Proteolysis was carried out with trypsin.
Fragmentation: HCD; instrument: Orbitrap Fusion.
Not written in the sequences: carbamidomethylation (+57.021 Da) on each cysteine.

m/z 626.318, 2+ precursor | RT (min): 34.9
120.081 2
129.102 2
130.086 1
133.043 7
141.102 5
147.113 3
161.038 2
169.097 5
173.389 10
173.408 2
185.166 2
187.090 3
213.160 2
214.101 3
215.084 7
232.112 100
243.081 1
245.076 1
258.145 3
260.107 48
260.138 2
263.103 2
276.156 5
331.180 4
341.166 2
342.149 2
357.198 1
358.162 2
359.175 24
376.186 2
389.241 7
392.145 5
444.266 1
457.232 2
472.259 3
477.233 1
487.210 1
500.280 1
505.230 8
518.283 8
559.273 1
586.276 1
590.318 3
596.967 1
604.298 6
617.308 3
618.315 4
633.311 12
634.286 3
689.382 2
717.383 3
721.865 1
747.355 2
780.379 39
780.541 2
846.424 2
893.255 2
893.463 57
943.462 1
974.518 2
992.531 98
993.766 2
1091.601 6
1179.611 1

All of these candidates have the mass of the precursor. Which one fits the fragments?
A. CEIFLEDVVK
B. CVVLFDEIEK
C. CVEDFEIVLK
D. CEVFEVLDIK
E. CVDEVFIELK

Candidate B.

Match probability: 0.99
Explained peaks:
m/z 120.081: imm F
m/z 129.102: y1-H2O+
m/z 130.086: y1-NH3+
m/z 133.043: a1+
m/z 147.113: y1+
m/z 185.166: internal VL-CO
m/z 213.160: internal VL
m/z 232.112: a2+
m/z 245.076: internal DE
m/z 258.145: y2-H2O+
m/z 260.107: b2+
m/z 263.103: internal FD
m/z 276.156: y2+
m/z 331.180: a3+
m/z 341.166: b3-H2O+
m/z 358.162: internal DEI
m/z 359.175: b3+
m/z 376.186: internal LFD
m/z 389.241: y3+
m/z 392.145: internal FDE
m/z 444.266: a4+
m/z 472.259: b4+
m/z 505.230: internal LFDE
m/z 518.283: y4+
m/z 617.308: parent-H2O++
m/z 633.311: y5+
m/z 780.379: y6+
m/z 893.463: y7+
m/z 974.518: y8-H2O+
m/z 992.531: y8+
m/z 1091.601: y9+